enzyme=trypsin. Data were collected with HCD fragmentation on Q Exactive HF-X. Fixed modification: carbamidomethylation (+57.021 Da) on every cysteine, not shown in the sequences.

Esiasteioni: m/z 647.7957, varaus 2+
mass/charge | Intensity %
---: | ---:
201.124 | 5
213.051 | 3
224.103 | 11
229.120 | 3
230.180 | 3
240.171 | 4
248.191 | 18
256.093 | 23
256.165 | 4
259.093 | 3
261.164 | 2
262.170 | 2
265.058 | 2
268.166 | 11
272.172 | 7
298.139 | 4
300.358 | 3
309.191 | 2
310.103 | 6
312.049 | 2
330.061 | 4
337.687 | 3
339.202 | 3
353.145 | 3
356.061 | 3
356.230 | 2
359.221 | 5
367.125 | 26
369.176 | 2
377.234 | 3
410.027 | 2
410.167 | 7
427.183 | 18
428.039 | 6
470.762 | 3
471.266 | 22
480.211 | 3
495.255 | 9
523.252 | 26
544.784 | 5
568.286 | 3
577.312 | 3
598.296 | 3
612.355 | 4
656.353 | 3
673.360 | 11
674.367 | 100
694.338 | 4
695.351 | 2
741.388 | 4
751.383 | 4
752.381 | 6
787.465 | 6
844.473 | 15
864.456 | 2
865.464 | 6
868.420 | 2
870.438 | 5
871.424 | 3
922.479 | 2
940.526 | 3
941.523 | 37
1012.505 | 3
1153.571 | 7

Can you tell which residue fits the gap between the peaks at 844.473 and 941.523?
The peaks are 97.050 apart, matching proline (P) with residue mass 97.053.

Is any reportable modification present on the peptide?
Yes. Mods: phosphorylation on S2 and a SILAC label on K12.

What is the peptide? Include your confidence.
#1 AS[+79.9663]DPGLPAEEPK[+4.0251] (confidence 0.99)

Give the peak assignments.
y2-18: 230.180
y2: 248.191
b3-98: 256.093
int. EE: 259.093
int. PGL: 268.166
int. PAE: 298.139
y6(2+): 337.687
int. GLPA: 339.202
b4-98: 353.145
y3-18: 359.221
y3: 377.234
b5-98: 410.167
int. PAEE: 427.183
y9(2+): 471.266
b6-98: 523.252
y5: 577.312
y6-18: 656.353
y6: 674.367
y8: 844.473
y9: 941.523